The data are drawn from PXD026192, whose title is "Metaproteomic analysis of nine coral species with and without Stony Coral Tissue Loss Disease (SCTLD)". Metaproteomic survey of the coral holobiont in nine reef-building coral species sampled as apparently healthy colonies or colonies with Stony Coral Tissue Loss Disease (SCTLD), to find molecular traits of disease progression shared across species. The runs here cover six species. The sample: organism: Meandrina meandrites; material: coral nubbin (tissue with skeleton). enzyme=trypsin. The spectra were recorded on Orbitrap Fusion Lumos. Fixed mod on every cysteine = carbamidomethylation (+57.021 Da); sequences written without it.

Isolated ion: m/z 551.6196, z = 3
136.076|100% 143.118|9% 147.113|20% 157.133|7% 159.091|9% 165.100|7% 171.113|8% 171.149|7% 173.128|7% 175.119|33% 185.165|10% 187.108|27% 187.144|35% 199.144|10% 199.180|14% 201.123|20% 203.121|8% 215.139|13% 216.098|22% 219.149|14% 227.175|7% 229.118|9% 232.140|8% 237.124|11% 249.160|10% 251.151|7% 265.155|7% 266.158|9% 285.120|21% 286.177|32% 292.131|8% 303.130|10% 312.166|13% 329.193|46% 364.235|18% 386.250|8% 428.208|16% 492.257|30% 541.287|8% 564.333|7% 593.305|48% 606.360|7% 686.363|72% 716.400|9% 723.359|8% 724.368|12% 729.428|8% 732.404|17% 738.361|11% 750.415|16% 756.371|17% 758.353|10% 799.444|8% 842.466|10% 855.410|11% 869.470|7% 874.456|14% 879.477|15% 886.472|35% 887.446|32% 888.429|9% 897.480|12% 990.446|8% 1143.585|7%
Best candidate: LLHIEGSFYTYPGR
Match confidence: very high, 99%
PTMs: none; Formula: C78H113N19O21; Mass error: +0.7 ppm; Residues the ladder does not order: I4-E5, G6-S7
Matched peaks:
- 136.076: immonium Y
- 165.100: y3^2+
- 175.119: y1
- 199.180: a2
- 227.175: b2
- 232.140: y2
- 292.131: GSF internal
- 312.166: y3-NH3
- 329.193: y3
- 364.235: b3
- 492.257: y4
- 593.305: y5
- 606.360: b5
- 732.404: b7-H2O
- 738.361: y6-H2O
- 750.415: b7
- 756.371: y6
- 879.477: b8-H2O
- 897.480: b8
- 1143.585: b10-H2O